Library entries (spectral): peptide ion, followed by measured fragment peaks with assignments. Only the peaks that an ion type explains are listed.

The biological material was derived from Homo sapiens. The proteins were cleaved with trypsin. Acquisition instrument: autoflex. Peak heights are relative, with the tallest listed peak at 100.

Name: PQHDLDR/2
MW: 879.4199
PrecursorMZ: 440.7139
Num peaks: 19
226.116 2 b2
290.144 2 y2
328.157 4 y5^2
363.170 2 b3
383.184 11 y6-H2O^2
383.680 18 y6-NH3^2
386.201 3 y3-NH3
403.227 33 y3
461.178 2 b4-NH3
478.204 4 b4
494.234 2 internal-QHDL
518.254 40 y4
591.283 2 b5
638.284 9 y5-NH3
655.313 100 y5
706.313 3 b6
765.367 5 y6-H2O
766.346 28 y6-NH3
783.372 45 y6
Est. probability: 99%

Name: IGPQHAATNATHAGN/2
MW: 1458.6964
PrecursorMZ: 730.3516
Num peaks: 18
244.092 15 y3-NH3
398.181 18 y4
481.240 18 b10^2
533.282 37 b5
587.301 20 b6-NH3
604.318 59 b6
635.815 70 b13^2
636.797 19 y13-NH3^2
664.325 48 b14^2
673.811 77 y14^2
721.343 51 parent-H2O^2
721.835 100 parent-NH3^2
776.402 20 b8
856.399 27 y9
927.432 36 y10
961.485 29 b10
1047.473 10 y11-NH3
1062.518 10 b11
Est. probability: 99%